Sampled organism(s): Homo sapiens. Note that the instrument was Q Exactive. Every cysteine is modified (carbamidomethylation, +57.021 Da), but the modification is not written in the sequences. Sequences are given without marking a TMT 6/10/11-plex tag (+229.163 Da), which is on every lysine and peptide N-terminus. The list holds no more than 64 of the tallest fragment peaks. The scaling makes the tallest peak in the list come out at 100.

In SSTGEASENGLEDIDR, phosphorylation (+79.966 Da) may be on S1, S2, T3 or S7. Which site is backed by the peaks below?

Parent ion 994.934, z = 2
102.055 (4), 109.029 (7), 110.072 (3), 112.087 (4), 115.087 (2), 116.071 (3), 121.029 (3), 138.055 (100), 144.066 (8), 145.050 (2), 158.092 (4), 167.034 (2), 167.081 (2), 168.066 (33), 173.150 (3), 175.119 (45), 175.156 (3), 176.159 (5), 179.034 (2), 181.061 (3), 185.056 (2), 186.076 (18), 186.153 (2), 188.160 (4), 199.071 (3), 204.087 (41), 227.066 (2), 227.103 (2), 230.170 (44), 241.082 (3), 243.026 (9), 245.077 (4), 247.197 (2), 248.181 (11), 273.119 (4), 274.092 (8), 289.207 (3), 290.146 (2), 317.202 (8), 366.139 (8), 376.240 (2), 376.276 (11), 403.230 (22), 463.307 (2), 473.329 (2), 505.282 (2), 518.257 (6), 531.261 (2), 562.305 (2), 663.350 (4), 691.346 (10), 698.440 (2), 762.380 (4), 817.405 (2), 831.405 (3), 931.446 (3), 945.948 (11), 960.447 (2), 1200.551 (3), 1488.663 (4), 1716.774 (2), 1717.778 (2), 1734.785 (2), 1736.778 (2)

Ion(s) b_4 at 562.305, b_5 at 691.346 and b_6 at 762.380: match for S7, no match for T3. Supporting ion data: b_4 at 562.305, b_5 at 691.346 and b_6 at 762.380. Fit: S7, not S2. Putting the modification on S7 matches b_1 at 317.202, b_5 at 691.346 and b_6 at 762.380; putting it on S1 does not. The site is S7, that is, SSTGEAS[+79.9663]ENGLEDIDR.

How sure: 99%
Explained peaks: Imm-E = 102.055 | Imm-R-NH3 = 112.087 | y_1-NH3 = 158.092 | y_1 = 175.119 | tag ion = 230.170 | y_2-NH3 = 273.119 | a_1 = 289.207 | y_2 = 290.146 | b_1 = 317.202 | a_2 = 376.240 | y_3 = 403.230 | b_3 = 505.282 | y_4 = 518.257 | b_4 = 562.305 | a_5 = 663.350 | b_5 = 691.346 | b_6 = 762.380 | y_7 = 817.405 | b_7-H3PO4 = 831.405 | y_8 = 931.446 | precursor-H3PO4²⁺ = 945.948 | b_8-H3PO4 = 960.447 | y_11-H3PO4 = 1200.551 | b_13-H3PO4 = 1488.663 | b_15-H3PO4 = 1716.774 | b_15-H3PO4+i = 1717.778